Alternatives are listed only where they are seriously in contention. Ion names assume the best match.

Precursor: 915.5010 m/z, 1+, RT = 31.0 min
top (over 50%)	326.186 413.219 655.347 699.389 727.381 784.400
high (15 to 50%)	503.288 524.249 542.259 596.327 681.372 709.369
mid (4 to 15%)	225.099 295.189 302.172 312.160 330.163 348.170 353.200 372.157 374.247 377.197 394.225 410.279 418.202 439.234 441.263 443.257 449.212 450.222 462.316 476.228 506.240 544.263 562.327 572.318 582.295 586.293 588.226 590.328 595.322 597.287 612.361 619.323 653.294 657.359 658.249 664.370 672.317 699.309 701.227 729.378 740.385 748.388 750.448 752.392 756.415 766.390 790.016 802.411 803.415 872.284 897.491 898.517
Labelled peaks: 225.099 SH internal, 312.160 LES-H2O internal, 326.186 y(3), 330.163 LES internal, 374.247 b(3), 413.219 y(4), 503.288 b(4), 524.249 y(5)-H2O, 542.259 y(5), 562.327 a(5), 572.318 b(5)-H2O, 590.328 b(5), 655.347 y(6), 699.389 a(6), 709.369 b(6)-H2O, 727.381 b(6), 756.415 a(7), 766.390 b(7)-H2O, 784.400 b(7), 802.411 y(7), 897.491 precursor-H2O
Peptide: IFLESHGI - 99%
Elemental formula: C43H66N10O12
Intensity explained: 67%
Cleavages seen: 7 of 7
Protein: Carboxypeptidase A1 (CPA1, P15085)
Precursor neutral mass: 914.494 Da
Stretches of unproven order: none

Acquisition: The sample material stems from Homo sapiens. The study asks how interferon-alpha changes the HLA class I peptide repertoire presented by pancreatic beta cells, relevant to type 1 diabetes. This dataset holds the validation arm: HLA-I-bound peptides eluted from untreated primary human islet preparations from two non-diabetic donors, each injected twice. Recorded for this sample: material: pancreatic islets; clinical group: non-diabetic donor; treatment: none (untreated); extract: HLA class I-bound peptides (W6/32 immunoprecipitation). Proteolytic digestion was not part of the sample preparation. The instrument in this experiment was timsTOF SCP.